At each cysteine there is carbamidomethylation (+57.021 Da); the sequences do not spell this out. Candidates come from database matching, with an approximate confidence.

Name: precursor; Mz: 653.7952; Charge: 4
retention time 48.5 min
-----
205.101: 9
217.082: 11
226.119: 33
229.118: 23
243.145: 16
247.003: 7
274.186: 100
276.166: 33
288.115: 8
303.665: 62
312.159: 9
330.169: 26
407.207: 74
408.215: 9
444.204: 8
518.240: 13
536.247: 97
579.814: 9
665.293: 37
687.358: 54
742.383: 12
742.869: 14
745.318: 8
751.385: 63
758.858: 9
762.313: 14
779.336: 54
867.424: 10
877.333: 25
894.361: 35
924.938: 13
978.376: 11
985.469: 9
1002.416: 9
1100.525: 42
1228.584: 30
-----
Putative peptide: MSNKPWEEKVTDATTDNEEMTR, high, 90%
Mods: none
Monoisotopic mass: 2611.1530 Da
Precursor mass error: -0.5 ppm
Backbone bonds with an ion: 7 of 21
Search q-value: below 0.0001
Precursor neutral mass: 2611.152 Da
Stretches of unproven order: M1-A13, T21-R22
Marked peaks:
| m/z | ion |
|---|---|
| 217.082 | internal-TD |
| 243.145 | internal-NK |
| 276.166 | y2+ |
| 407.207 | y3+ |
| 518.240 | y4-H2O+ |
| 536.247 | y4+ |
| 665.293 | y5+ |
| 758.858 | b13++ |
| 762.313 | y6-NH3+ |
| 779.336 | y6+ |
| 877.333 | y7-NH3+ |
| 894.361 | y7+ |
| 978.376 | y8-NH3+ |

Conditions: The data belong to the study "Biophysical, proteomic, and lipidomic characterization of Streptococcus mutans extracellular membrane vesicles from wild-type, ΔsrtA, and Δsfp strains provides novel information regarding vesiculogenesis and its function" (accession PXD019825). Material from Streptococcus mutans serotype C was analysed. Recorded for this sample: material: cytoplasmic membrane; medium: Terleckyj defined medium; genotype: wild type. The peptides come from proteins digested with trypsin. Measurements were performed with Q Exactive HF as the instrument.